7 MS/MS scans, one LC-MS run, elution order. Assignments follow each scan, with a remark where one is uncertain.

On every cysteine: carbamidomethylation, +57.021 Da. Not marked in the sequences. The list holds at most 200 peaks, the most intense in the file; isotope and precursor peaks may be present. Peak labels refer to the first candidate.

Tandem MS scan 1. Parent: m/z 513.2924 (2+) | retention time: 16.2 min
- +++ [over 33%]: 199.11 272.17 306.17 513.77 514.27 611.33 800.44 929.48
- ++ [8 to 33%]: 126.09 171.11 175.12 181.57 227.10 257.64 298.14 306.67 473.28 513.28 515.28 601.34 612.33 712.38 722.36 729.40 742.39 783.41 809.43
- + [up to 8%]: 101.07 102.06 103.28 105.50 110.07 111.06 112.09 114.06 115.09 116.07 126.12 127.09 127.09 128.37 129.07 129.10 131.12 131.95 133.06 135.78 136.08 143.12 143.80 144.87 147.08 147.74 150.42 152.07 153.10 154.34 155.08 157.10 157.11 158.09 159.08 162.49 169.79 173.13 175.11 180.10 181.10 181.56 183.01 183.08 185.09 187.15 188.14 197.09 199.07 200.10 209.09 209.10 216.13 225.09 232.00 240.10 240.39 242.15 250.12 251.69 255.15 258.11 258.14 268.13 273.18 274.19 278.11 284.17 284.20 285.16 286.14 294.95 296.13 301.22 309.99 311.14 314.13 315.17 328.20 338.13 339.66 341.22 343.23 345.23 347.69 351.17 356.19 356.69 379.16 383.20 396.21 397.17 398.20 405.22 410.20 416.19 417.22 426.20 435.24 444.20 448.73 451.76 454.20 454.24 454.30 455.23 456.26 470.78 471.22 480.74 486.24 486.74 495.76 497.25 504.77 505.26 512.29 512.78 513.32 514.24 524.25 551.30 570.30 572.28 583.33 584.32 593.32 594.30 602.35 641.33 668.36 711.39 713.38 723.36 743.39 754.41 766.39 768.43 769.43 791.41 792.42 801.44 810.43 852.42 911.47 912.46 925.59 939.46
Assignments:
- 175.12: y1 +R
- 272.17: y2 +P
- 572.28: y5 +NAD
- 742.39: y6 +K(+42.01)
- 284.20: b2 +LK(+42.01)
- 454.30: b3 +K(+42.01)
- 754.41: b6 +NAD
- 157.11: y1-H2O
- 158.09: y1-NH3
- 255.15: y2-NH3
- 112.09: imm(R-NH3)
- 126.09: imm(K(ac)-NH3)
- 143.12: imm(K(ac))
- 127.09: imm(K(ac)-NH3) iso1
- 273.18: y2 iso1
- 743.39: y6 iso1
Suggested sequence: LK(+42.01)K(+42.01)NADPR (very low, 25%)
Neutral mass: 1024.570 Da

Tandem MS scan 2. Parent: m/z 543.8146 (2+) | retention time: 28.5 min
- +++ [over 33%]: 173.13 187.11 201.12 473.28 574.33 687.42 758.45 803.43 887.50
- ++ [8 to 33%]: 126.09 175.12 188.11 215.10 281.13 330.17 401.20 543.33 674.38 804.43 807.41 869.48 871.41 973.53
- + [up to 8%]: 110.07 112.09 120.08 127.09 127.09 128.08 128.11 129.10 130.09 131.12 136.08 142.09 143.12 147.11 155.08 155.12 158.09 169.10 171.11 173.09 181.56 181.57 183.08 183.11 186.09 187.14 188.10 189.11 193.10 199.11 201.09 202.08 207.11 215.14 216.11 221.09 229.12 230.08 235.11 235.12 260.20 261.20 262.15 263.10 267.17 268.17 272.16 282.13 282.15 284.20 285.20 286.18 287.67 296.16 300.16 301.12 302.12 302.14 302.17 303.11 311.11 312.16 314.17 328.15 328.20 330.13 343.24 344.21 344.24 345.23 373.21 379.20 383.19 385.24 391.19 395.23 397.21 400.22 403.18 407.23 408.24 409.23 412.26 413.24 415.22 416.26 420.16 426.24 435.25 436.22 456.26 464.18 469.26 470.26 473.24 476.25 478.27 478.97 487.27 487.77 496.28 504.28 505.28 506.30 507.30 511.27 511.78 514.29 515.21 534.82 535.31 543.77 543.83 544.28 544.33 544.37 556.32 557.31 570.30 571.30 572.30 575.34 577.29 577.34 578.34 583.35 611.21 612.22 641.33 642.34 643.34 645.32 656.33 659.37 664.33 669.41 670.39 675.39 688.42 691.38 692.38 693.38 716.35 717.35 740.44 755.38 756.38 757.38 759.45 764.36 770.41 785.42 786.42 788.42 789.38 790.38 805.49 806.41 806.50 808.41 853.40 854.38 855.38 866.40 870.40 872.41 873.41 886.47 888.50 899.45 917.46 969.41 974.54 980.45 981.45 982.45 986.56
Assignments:
- 175.12: y1 +R
- 262.15: y2 +S
- 391.19: y3 +E
- 504.28: y4 +L
- 674.38: y5 +K(+42.01)
- 803.43: y6 +E
- 973.53: y7 +K(+42.01)
- 487.27: y7²⁺
- 284.20: b2 +LK(+42.01)
- 413.24: b3 +E
- 583.35: b4 +K(+42.01)
- 158.09: y1-NH3
- 785.42: y6-H2O
- 478.27: y7-H2O²⁺
- 267.17: b2-NH3
- 395.23: b3-H2O
- 385.24: a3
- 112.09: imm(R-NH3)
- 126.09: imm(K(ac)-NH3)
- 143.12: imm(K(ac))
- 127.09: imm(K(ac)-NH3) iso1
- 285.20: b2 iso1
- 487.77: y7²⁺ iso1
- 505.28: y4 iso1
- 675.39: y5 iso1
- 786.42: y6-H2O iso1
- 804.43: y6 iso1
- 974.54: y7 iso1
Suggested sequence: LK(+42.01)EK(+42.01)LESR (low, 40%)
Neutral mass: 1085.615 Da

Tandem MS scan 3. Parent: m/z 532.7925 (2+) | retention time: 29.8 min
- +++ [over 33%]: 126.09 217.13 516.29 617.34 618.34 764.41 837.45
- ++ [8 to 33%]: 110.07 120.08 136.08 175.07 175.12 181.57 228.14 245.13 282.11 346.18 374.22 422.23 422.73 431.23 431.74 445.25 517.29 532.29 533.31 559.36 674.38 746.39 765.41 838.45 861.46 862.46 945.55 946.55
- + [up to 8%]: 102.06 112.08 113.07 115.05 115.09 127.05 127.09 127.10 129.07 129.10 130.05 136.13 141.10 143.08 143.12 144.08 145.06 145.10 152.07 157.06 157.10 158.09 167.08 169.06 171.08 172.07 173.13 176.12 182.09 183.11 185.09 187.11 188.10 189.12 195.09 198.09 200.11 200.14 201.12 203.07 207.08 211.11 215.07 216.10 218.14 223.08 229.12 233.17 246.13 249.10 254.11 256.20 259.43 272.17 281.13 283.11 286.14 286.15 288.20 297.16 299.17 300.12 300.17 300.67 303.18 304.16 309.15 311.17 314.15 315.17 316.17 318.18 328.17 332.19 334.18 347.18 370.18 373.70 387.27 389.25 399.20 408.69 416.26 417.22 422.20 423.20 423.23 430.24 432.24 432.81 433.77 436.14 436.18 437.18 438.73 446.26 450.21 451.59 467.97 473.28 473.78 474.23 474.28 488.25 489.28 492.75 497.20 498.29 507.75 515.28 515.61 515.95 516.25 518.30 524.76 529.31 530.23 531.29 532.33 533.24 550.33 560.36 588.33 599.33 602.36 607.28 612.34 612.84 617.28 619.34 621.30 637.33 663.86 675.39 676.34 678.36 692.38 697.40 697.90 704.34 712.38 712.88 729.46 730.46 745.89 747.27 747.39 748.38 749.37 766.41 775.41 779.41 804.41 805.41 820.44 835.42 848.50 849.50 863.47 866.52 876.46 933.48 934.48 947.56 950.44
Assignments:
- 175.12: y1 +R
- 288.20: y2 +L
- 389.25: y3 +T
- 559.36: y4 +K(+42.01)
- 674.38: y5 +D
- 837.45: y6 +Y
- 228.14: b2 +GK(+42.01)
- 158.09: y1-NH3
- 211.11: b2-NH3
- 200.14: a2
- 126.09: imm(K(ac)-NH3)
- 136.08: imm(Y)
- 143.12: imm(K(ac))
- 127.10: imm(K(ac)-NH3) iso1
- 176.12: y1 iso1
- 560.36: y4 iso1
- 675.39: y5 iso1
- 838.45: y6 iso1
Suggested sequence: GK(+42.01)YDK(+42.01)TLR (fairly high, 90%)
Error: +4.0 ppm; Bonds covered: 6 of 7; Protein match: Nuclear mRNA export protein SAC3 (SAC3, P46674); Residues: 1082-1089; Neutral mass: 1063.570 Da

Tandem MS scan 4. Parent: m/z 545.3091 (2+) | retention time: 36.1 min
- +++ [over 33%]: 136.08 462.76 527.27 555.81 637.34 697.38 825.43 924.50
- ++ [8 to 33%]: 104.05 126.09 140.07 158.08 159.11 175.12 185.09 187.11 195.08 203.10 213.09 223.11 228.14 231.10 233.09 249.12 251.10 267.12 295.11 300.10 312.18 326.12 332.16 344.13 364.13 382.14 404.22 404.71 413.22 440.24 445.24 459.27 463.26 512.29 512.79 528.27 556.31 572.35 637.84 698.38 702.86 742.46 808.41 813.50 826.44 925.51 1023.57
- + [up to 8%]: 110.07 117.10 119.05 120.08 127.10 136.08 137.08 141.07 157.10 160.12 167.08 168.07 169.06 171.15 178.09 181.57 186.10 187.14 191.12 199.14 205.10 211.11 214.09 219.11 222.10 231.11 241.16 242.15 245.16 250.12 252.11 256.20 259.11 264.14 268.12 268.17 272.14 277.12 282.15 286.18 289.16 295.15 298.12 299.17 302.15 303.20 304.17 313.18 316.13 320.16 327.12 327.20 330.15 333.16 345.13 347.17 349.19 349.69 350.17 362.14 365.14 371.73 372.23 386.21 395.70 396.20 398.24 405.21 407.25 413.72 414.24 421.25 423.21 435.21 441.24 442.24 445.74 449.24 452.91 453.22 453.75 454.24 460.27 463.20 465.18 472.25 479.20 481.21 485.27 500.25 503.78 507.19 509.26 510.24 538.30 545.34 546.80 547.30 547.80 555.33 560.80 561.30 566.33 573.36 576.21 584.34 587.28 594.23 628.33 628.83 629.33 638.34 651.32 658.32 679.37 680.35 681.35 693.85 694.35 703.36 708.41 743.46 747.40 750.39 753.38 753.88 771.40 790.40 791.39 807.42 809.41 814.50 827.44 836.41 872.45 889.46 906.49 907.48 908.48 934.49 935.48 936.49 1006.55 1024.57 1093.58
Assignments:
- 175.12: y1 +R
- 289.16: y2 +N
- 459.27: y3 +K(+42.01)
- 572.35: y4 +L
- 742.46: y5 +K(+42.01)
- 371.73: y5²⁺
- 813.50: y6 +A
- 407.25: y6²⁺
- 277.12: b2 +EF
- 272.14: y2-NH3
- 555.33: y4-NH3
- 259.11: b2-H2O
- 330.15: b3-H2O
- 500.25: b4-H2O
- 249.12: a2
- 320.16: a3
- 120.08: imm(F)
- 126.09: imm(K(ac)-NH3)
- 127.10: imm(K(ac)-NH3) iso1
- 372.23: y5²⁺ iso1
- 460.27: y3 iso1
- 573.36: y4 iso1
- 743.46: y5 iso1
- 814.50: y6 iso1
Suggested sequence: EFAK(+42.01)LK(+42.01)NR (low, 40%)
Neutral mass: 1088.604 Da

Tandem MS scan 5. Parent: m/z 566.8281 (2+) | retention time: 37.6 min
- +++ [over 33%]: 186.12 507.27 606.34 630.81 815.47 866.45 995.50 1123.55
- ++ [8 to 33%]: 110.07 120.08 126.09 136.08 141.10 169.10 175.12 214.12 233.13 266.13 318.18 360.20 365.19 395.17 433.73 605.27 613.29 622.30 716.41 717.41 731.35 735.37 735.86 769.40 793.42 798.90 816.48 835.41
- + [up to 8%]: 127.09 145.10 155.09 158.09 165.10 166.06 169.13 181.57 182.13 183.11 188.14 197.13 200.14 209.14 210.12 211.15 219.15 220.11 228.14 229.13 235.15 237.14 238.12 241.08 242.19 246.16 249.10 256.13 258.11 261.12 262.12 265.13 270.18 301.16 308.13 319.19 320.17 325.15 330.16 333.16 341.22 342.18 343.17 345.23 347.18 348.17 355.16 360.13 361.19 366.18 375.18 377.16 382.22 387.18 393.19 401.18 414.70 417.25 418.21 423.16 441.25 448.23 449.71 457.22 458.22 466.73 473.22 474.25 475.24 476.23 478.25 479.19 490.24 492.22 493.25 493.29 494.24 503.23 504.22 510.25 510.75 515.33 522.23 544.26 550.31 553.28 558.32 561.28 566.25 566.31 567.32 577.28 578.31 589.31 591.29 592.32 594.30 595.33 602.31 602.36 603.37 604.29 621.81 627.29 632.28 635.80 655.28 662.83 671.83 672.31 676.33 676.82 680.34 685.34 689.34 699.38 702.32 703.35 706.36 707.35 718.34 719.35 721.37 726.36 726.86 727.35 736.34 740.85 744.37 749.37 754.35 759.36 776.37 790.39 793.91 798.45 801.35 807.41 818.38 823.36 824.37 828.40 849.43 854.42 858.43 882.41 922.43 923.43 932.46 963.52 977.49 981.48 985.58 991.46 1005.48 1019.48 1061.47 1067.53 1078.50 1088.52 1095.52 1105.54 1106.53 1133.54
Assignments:
- 175.12: y1 +R
- 345.23: y2 +K(+42.01)
- 515.33: y4 +GL
- 602.36: y5 +S
- 716.41: y6 +N
- 815.47: y7 +V
- 985.58: y8 +K(+42.01)
- 493.29: y8²⁺
- 318.18: b2 +FK(+42.01)
- 417.25: b3 +V
- 158.09: y1-NH3
- 699.38: y6-NH3
- 798.45: y7-NH3
- 301.16: b2-NH3
- 558.32: precursor-NH3²⁺
- 120.08: imm(F)
- 126.09: imm(K(ac)-NH3)
- 319.19: b2 iso1
- 603.37: y5 iso1
- 717.41: y6 iso1
- 816.48: y7 iso1
Suggested sequence: FK(+42.01)VNSGLK(+42.01)R (low, 40%)
Neutral mass: 1131.642 Da

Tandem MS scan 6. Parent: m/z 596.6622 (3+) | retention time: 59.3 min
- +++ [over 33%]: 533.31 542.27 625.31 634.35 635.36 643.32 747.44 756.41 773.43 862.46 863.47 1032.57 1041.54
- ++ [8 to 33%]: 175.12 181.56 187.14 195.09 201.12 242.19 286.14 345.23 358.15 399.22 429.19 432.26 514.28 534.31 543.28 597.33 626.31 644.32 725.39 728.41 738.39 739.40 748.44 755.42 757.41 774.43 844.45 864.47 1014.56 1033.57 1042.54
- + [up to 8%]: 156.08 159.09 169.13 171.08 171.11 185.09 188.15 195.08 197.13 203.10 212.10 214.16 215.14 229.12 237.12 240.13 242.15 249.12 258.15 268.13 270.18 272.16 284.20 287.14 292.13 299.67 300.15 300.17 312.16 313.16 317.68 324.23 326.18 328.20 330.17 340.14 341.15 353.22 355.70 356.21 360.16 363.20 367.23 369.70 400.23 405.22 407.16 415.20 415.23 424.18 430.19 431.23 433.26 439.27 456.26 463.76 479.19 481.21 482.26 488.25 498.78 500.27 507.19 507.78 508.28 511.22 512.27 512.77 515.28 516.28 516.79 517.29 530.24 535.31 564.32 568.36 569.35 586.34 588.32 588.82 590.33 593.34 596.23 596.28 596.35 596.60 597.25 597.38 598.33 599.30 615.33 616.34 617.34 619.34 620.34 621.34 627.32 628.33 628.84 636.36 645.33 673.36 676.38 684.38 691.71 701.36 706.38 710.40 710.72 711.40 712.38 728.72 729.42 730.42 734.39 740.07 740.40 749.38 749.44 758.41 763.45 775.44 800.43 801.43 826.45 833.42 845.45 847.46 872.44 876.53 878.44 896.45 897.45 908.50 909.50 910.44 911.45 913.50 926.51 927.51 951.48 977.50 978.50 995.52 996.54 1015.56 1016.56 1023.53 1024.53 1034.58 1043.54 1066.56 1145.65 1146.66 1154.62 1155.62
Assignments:
- 175.12: y1 +R
- 345.23: y2 +K(+42.01)
- 432.26: y3 +S
- 533.31: y4 +T
- 634.35: y5 +T
- 317.68: y5²⁺
- 747.44: y6 +L
- 862.46: y7 +D
- 1032.57: y8 +K(+42.01)
- 516.79: y8²⁺
- 1145.65: y9 +I
- 195.09: b2 +HG
- 358.15: b3 +Y
- 429.19: b4 +A
- 542.27: b5 +L
- 643.32: b6 +T
- 756.41: b7 +I
- 926.51: b8 +K(+42.01)
- 463.76: b8²⁺
- 1041.54: b9 +D
- 1154.62: b10 +L
- 628.33: b11²⁺ +T
- 328.20: y2-NH3
- 415.23: y3-NH3
- 516.28: y4-NH3
- 616.34: y5-H2O
- 844.45: y7-H2O
- 1014.56: y8-H2O
- 507.78: y8-H2O²⁺
- 340.14: b3-H2O
- 625.31: b6-H2O
- 313.16: b6-H2O²⁺
- 738.39: b7-H2O
- 369.70: b7-H2O²⁺
- 908.50: b8-H2O
- 1023.53: b9-H2O
- 512.27: b9-H2O²⁺
- 619.34: b11-H2O²⁺
- 514.28: a5
- 615.33: a6
- 728.41: a7
- 185.09: internal-TT-H2O
- 187.14: internal-LT-CO
- 197.13: internal-LT-H2O
- 201.12: internal-DL-CO
- 203.10: internal-TT
- 215.14: internal-LT
- 229.12: internal-DL
- 240.13: internal-SK(+42.01)-H2O
- 258.15: internal-SK(+42.01)
- 284.20: internal-IK(+42.01)
- 286.14: internal-K(+42.01)D
- 292.13: internal-GYA
- 312.16: internal-DLT-H2O
- 330.17: internal-DLT
- 399.22: internal-IK(+42.01)D
- 405.22: internal-GYAL
- 500.27: internal-TIK(+42.01)D
- 188.15: internal-LT-CO iso1
- 287.14: internal-K(+42.01)D iso1
- 400.23: internal-IK(+42.01)D iso1
- 430.19: b4 iso1
- 433.26: y3 iso1
- 508.28: y8-H2O²⁺ iso1
- 515.28: a5 iso1
- 517.29: y8²⁺ iso1
- 534.31: y4 iso1
- 535.31: y4 iso2
- 543.28: b5 iso1
- 617.34: y5-H2O iso1
- 626.31: b6-H2O iso1
- 627.32: b6-H2O iso2
- 628.84: b11²⁺ iso1
- 635.36: y5 iso1
- 636.36: y5 iso2
- 644.32: b6 iso1
- 645.33: b6 iso2
- 739.40: b7-H2O iso1
- 740.40: b7-H2O iso2
- 748.44: y6 iso1
- 749.44: y6 iso2
- 757.41: b7 iso1
- 758.41: b7 iso2
- 845.45: y7-H2O iso1
- 863.47: y7 iso1
- 864.47: y7 iso2
- 909.50: b8-H2O iso1
- 927.51: b8 iso1
- 1015.56: y8-H2O iso1
- 1024.53: b9-H2O iso1
- 1033.57: y8 iso1
- 1034.58: y8 iso2
- 1042.54: b9 iso1
- 1043.54: b9 iso2
- 1146.66: y9 iso1
Suggested sequence: HGYALTIK(+42.01)DLTTSK(+42.01)R (fairly high, 90%)
Error: +3.9 ppm; Bonds covered: 13 of 14; Protein match: Probable alpha-1,6-mannosyltransferase MNN10 (MNN10, P50108); Residues: 160-174; Neutral mass: 1786.965 Da

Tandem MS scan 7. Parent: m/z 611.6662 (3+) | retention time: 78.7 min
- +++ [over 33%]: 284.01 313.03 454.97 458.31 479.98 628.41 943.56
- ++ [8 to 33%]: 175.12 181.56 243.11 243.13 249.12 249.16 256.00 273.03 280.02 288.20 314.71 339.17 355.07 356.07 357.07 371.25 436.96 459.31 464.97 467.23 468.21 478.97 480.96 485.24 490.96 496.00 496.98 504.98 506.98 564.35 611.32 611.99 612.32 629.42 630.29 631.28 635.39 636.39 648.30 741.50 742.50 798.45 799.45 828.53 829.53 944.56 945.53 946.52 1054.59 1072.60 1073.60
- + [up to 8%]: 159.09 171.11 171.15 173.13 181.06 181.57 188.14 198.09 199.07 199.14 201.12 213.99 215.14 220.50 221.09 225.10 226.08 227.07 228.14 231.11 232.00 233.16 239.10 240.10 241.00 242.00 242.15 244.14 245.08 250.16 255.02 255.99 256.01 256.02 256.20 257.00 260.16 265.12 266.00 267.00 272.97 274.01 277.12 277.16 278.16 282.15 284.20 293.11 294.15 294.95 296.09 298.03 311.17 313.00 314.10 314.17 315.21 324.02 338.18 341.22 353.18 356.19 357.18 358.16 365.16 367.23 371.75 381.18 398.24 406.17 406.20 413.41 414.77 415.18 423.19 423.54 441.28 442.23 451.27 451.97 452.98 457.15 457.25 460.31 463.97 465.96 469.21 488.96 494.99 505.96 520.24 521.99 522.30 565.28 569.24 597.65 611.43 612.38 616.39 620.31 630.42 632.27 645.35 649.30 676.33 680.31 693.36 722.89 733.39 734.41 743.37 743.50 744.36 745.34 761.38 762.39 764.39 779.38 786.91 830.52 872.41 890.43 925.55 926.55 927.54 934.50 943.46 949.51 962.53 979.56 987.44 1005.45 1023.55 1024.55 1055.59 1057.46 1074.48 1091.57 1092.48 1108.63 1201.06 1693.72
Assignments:
- 175.12: y1 +R
- 288.20: y2 +L
- 458.31: y3 +K(+42.01)
- 628.41: y4 +K(+42.01)
- 314.71: y4²⁺
- 741.50: y5 +L
- 371.25: y5²⁺
- 828.53: y6 +S
- 414.77: y6²⁺
- 943.56: y7 +D
- 1072.60: y8 +E
- 243.11: b2 +QN
- 356.19: b3 +L
- 485.24: b4 +E
- 648.30: b5 +Y
- 761.38: b6 +L
- 890.43: b7 +E
- 1005.45: b8 +D
- 1092.48: b9 +S
- 441.28: y3-NH3
- 925.55: y7-H2O
- 1054.59: y8-H2O
- 225.10: b2-H2O
- 226.08: b2-NH3
- 338.18: b3-H2O
- 339.17: b3-NH3
- 467.23: b4-H2O
- 468.21: b4-NH3
- 630.29: b5-H2O
- 631.28: b5-NH3
- 743.37: b6-H2O
- 744.36: b6-NH3
- 872.41: b7-H2O
- 987.44: b8-H2O
- 1074.48: b9-H2O
- 764.39: b12-H2O²⁺
- 620.31: a5
- 733.39: a6
- 357.18: internal-NLE
- 358.16: internal-LED
- 406.20: internal-LEY
- 520.24: internal-NLEY
- 315.21: y4²⁺ iso1
- 371.75: y5²⁺ iso1
- 459.31: y3 iso1
- 460.31: y3 iso2
- 469.21: b4-NH3 iso1
- 629.42: y4 iso1
- 630.42: y4 iso2
- 632.27: b5-NH3 iso1
- 649.30: b5 iso1
- 742.50: y5 iso1
- 743.50: y5 iso2
- 762.39: b6 iso1
- 829.53: y6 iso1
- 926.55: y7-H2O iso1
- 944.56: y7 iso1
- 1055.59: y8-H2O iso1
- 1073.60: y8 iso1
Suggested sequence: QNLEYLEDSLK(+42.01)K(+42.01)LR (fairly high, 90%)
Error: +4.8 ppm; Bonds covered: 12 of 13; Protein match: Protein kinase C-like 1 (PKC1, P24583); Residues: 49-62; Neutral mass: 1831.977 Da

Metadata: Organism(s): Saccharomyces cerevisiae. Sample conditions: material: cells; medium: medium lacking leucine and uracil. Digestion was done with trypsin. Acquired on Orbitrap Eclipse with HCD.